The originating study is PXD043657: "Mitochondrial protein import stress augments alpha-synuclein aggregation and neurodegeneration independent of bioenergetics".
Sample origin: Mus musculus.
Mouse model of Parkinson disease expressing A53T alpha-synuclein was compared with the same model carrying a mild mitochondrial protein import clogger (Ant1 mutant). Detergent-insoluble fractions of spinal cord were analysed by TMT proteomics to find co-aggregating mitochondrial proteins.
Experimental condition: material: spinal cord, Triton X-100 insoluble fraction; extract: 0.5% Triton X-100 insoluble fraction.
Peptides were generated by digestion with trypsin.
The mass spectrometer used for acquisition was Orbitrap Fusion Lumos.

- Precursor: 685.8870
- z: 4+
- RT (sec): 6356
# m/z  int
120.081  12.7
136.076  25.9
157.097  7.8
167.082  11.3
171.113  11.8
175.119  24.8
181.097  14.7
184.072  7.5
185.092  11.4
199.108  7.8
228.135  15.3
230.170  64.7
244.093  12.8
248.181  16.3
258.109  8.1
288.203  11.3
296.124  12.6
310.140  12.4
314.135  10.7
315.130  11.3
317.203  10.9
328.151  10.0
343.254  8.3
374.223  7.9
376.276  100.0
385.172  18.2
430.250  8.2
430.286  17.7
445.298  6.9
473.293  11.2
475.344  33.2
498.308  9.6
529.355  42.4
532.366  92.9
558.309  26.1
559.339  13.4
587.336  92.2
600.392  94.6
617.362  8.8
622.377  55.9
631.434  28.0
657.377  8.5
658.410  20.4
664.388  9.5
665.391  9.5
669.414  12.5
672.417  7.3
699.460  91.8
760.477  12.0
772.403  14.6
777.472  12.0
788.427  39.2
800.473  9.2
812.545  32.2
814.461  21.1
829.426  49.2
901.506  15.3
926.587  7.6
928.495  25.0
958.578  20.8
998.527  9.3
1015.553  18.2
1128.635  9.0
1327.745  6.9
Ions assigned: 376.276 (y1 +K[+229.1629]); 475.344 (y2 +V); 532.366 (y3 +G); 631.434 (y4 +V); 760.477 (y5 +E); 958.578 (y7 +PT); 317.203 (b1 +[+229.1629]-S); 430.286 (b2 +L); 529.355 (b3 +V); 600.392 (b4 +A); 699.460 (b5 +V); 812.545 (b6 +I); 926.587 (b7 +N); 1327.745 (b11); 157.097 (internal VG); 167.082 (internal PS-H2O); 171.113 (internal VA); 181.097 (internal PT-H2O); 185.092 (internal PS); 199.108 (internal PT); 228.135 (internal IN); 244.093 (internal QD); 296.124 (internal PSE-H2O); 310.140 (internal PTE-H2O); 314.135 (internal PSE); 315.130 (internal AQD); 328.151 (internal PTE); 385.172 (internal APSE); 230.170 (intact tag)
Possible identities:
* [+229.1629]-SLVAVINSAQDAPSEAPTEVGVK[+229.1629] 99%
Calculated monoisotopic mass: 2739.5060 Da; Error: +4.7 ppm; Intensity explained: 56%; Bonds covered: 14 of 22; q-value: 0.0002; Source protein: Contactin-1 (Cntn1, P12960); Location: 798-820; Organism: Mus musculus; Peptide ends: one end was not made by the enzyme; Order taken from the database: S8-D11, A12-A16, P17-T18